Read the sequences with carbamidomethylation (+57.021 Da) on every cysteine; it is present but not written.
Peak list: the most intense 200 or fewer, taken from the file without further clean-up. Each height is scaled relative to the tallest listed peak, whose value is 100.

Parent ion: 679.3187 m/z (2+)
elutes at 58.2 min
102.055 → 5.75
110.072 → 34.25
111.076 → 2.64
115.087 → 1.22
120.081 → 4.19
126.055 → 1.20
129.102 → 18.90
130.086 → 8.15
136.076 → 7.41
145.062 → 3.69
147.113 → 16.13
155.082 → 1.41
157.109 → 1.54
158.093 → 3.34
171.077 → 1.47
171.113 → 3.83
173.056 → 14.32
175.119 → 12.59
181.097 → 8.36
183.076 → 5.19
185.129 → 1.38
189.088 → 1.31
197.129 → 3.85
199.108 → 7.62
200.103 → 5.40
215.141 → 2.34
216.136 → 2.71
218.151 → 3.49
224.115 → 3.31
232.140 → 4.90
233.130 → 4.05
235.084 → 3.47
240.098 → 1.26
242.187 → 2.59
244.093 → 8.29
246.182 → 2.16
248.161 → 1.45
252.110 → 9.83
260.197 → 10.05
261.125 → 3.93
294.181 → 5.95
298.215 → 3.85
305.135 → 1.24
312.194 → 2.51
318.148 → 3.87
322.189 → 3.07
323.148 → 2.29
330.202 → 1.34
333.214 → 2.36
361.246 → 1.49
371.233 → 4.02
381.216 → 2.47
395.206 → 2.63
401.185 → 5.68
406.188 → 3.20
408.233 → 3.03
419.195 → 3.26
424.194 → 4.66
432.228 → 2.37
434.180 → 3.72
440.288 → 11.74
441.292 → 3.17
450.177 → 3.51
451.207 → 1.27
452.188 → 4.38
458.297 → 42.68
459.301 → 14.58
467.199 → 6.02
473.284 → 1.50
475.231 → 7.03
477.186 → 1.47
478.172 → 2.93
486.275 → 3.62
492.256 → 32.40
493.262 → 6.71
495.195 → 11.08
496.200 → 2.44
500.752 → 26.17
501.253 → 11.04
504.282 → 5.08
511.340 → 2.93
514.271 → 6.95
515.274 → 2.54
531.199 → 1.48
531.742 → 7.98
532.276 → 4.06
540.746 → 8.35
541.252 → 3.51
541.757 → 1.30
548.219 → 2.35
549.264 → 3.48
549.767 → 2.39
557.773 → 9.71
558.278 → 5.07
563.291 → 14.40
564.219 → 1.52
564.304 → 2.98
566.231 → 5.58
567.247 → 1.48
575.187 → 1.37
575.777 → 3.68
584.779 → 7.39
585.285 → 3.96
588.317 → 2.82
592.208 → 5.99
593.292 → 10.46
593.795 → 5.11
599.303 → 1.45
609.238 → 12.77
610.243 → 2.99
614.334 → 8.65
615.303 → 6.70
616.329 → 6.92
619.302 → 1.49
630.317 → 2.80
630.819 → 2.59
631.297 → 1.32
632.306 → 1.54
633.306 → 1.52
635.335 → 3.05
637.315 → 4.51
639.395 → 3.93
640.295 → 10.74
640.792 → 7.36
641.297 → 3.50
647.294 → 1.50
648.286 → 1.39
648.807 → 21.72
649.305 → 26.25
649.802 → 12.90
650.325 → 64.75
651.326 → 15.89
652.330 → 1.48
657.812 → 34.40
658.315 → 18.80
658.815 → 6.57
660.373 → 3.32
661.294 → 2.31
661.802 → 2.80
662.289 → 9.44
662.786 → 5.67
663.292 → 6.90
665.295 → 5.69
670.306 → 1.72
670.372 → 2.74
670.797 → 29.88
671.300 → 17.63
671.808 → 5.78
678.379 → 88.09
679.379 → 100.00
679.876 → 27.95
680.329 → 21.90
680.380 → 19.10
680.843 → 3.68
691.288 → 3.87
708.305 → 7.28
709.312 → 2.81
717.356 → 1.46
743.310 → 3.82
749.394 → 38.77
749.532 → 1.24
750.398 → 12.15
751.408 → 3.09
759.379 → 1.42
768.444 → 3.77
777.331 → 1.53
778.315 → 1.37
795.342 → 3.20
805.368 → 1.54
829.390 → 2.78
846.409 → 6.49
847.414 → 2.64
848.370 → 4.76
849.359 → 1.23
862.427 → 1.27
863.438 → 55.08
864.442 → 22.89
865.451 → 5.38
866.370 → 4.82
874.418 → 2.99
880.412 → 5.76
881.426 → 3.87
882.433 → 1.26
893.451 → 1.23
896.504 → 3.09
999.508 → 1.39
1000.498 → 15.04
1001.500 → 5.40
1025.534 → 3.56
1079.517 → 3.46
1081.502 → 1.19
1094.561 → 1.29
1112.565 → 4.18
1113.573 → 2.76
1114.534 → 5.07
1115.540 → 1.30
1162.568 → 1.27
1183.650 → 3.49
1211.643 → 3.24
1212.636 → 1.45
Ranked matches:
* [+43.0058]-EANHNVSAPYGR (0.99)
PTMs: carbamylation on the N-terminus
Monoisotopic mass: 1356.6171 Da
Precursor error: +4.2 ppm
Order not shown by the fragments: none
Fragment annotation: 102.055 = immonium E | 110.072 = immonium H | 111.076 = immonium H M+1 | 136.076 = immonium Y | 145.062 = a1 | 157.109 = y1-H2O | 158.093 = y1-NH3 | 173.056 = b1 | 175.119 = y1 | 224.115 = int NH-CO | 232.140 = y2 | 233.130 = int PY-CO | 244.093 = b2 | 252.110 = int NH | 261.125 = int PY | 318.148 = int PYG | 323.148 = int ANH | 395.206 = y3 | 419.195 = int SAPY | 467.199 = a4 | 475.231 = y4-NH3 | 477.186 = b4-H2O | 478.172 = b4-NH3 | 492.256 = y4 | 493.262 = y4 M+1 | 495.195 = b4 | 496.200 = b4 M+1 | 500.752 = y9++ | 501.253 = y9++ M+1 | 549.264 = y10-NH3++ | 549.767 = y10-NH3++ M+1 | 557.773 = y10++ | 558.278 = y10++ M+1 | 563.291 = y5 | 584.779 = y11-NH3++ | 585.285 = y11-NH3++ M+1 | 592.208 = b5-NH3 | 593.292 = y11++ | 593.795 = y11++ M+1 | 609.238 = b5 | 610.243 = b5 M+1 | 650.325 = y6 | 651.326 = y6 M+1 | 652.330 = y6 M+2 | 670.306 = precursor-H2O++ | 670.797 = precursor-NH3++ | 671.300 = precursor-NH3++ M+1 | 671.808 = precursor-NH3++ M+2 | 708.305 = b6 | 709.312 = b6 M+1 | 749.394 = y7 | 750.398 = y7 M+1 | 777.331 = b7-H2O | 778.315 = b7-NH3 | 795.342 = b7 | 846.409 = y8-NH3 | 847.414 = y8-NH3 M+1 | 848.370 = b8-H2O | 863.438 = y8 | 864.442 = y8 M+1 | 865.451 = y8 M+2 | 866.370 = b8 | 1000.498 = y9 | 1001.500 = y9 M+1 | 1114.534 = y10 | 1115.540 = y10 M+1

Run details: Species sampled: Homo sapiens. Recorded for this sample: material: cell line; strain: KURAMOCHI. The protease here was trypsin. Fragmentation: HCD.